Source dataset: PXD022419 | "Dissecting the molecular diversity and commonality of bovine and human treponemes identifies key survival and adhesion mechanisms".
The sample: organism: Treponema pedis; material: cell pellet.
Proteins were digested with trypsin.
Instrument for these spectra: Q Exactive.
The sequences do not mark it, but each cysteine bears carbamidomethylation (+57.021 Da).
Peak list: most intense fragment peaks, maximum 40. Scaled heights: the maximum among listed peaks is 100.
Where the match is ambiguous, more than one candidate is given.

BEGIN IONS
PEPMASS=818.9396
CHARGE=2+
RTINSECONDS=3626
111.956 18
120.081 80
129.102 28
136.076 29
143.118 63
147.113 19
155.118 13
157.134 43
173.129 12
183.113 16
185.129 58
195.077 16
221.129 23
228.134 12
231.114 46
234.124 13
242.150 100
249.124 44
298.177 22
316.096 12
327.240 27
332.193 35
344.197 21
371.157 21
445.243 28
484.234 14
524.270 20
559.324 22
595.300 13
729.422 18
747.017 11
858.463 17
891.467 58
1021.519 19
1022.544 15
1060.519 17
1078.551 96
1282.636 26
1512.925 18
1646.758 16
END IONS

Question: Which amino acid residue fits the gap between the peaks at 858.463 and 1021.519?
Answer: Observed 163.056, residue mass 163.063, matched to tyrosine (Y).

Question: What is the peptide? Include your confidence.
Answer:
  IAGINFYEGIINGQK [0.99]

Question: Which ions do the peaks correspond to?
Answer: {"120.081": "imm. F", "129.102": "y1-H2O", "136.076": "imm. Y", "147.113": "y1", "157.134": "a2", "185.129": "b2", "228.134": "int(IN)", "242.150": "b3", "332.193": "y3", "559.324": "y5", "729.422": "y7", "858.463": "y8", "1021.519": "y9", "1078.551": "b10", "1282.636": "y11"}